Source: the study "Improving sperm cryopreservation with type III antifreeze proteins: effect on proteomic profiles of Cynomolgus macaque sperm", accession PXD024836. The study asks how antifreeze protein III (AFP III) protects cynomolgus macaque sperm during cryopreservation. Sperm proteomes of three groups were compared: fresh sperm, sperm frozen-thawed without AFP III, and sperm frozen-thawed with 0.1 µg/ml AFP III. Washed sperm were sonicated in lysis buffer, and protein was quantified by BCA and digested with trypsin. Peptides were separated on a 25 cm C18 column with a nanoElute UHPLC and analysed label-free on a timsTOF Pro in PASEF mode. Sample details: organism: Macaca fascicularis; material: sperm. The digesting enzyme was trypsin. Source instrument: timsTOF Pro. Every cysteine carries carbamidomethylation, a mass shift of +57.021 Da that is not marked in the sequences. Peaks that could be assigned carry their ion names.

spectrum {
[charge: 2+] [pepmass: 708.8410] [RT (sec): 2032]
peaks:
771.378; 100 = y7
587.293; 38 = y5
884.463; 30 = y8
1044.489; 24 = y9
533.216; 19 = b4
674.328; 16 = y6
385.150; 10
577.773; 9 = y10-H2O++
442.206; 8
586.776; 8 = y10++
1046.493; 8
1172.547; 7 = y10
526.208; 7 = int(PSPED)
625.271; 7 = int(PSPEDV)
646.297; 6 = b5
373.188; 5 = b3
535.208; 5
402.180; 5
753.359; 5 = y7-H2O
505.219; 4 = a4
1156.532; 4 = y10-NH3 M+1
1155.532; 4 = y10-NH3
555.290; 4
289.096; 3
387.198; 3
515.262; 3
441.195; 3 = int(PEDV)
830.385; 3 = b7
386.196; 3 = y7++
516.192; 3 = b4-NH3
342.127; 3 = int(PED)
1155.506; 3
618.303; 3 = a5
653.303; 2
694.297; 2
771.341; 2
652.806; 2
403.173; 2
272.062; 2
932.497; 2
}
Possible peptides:
#1 LMQCLPSPEDVK 0.99
Modified residues: only the fixed ones
Molecular formula: C60H101N15O20S2
Theoretical neutral mass: 1415.6789 Da
Share of listed intensity explained: 82%
Bonds covered: 6 of 11
Precursor neutral mass: 1415.667 Da
Stretches of unproven order: L1-M2, P8-K12